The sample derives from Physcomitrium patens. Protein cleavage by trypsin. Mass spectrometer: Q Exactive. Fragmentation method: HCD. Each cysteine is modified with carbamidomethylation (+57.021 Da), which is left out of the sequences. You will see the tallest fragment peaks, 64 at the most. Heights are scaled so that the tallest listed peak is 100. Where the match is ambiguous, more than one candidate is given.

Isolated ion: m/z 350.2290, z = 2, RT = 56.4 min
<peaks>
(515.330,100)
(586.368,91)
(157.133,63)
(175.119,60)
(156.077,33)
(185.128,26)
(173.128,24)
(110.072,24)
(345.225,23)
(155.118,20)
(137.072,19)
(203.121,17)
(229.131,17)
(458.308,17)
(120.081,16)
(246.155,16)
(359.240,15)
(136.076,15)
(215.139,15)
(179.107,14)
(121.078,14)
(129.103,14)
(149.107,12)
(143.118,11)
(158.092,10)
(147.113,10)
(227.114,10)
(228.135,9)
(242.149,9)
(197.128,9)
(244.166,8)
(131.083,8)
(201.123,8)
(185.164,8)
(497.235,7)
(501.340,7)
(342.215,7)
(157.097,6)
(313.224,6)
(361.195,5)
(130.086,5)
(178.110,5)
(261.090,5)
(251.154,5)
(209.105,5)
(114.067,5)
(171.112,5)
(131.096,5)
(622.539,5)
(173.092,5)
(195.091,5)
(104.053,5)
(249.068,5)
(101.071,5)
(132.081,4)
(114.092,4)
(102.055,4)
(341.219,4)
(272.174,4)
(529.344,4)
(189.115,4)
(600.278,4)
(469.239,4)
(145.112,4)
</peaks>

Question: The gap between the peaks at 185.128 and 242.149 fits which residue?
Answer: Here the gap is 57.021, a match for glycine (G) with its residue mass of 57.021.

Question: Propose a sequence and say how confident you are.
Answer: IAGVIAR
Confidence: 99%

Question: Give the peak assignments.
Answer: 175.119 (y1); 246.155 (y2); 359.240 (y3); 458.308 (y4); 515.330 (y5); 586.368 (y6); 185.128 (b2); 242.149 (b3); 341.219 (b4); 158.092 (y1-NH3); 229.131 (y2-NH3); 342.215 (y3-NH3); 157.133 (a2); 313.224 (a4); 129.103 (int GV-CO); 157.097 (int GV); 228.135 (int AGV)

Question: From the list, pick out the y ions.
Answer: y1, y2, y3, y4, y5 and y6.

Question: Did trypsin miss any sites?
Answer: None.

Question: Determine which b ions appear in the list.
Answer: b2, b3 and b4.